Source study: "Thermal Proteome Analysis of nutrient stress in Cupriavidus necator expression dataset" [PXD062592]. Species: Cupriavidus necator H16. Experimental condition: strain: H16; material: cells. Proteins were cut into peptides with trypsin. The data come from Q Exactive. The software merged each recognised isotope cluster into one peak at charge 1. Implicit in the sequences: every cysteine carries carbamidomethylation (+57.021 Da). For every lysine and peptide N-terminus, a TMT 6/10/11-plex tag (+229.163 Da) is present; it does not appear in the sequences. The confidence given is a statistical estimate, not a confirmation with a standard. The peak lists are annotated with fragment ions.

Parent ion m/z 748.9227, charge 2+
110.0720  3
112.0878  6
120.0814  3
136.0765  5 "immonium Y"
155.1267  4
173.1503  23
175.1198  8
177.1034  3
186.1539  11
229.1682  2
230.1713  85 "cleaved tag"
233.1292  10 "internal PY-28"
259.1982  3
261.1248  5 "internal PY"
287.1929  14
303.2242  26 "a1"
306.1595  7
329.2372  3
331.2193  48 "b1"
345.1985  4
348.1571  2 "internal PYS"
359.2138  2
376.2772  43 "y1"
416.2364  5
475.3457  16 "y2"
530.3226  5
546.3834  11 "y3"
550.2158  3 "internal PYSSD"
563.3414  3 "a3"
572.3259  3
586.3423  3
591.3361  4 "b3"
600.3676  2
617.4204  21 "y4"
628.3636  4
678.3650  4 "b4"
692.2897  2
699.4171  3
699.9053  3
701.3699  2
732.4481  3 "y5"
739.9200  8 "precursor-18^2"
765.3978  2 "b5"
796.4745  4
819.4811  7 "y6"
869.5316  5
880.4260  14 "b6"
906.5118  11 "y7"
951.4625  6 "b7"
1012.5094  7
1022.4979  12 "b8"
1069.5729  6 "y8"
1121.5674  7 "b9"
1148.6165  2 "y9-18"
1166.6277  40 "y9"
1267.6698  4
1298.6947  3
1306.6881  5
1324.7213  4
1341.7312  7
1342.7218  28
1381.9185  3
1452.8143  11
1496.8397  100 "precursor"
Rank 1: TPYSSDAAVK (near certain)
Calculated monoisotopic mass: 1495.8288 Da | Precursor mass error: +1.4 ppm | Matched intensity: 71% | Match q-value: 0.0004 | Protein: Ribonucleoside-diphosphate reductase (nrdA, Q0K6R1) | Position in protein: 680-689 | Order taken from the database: none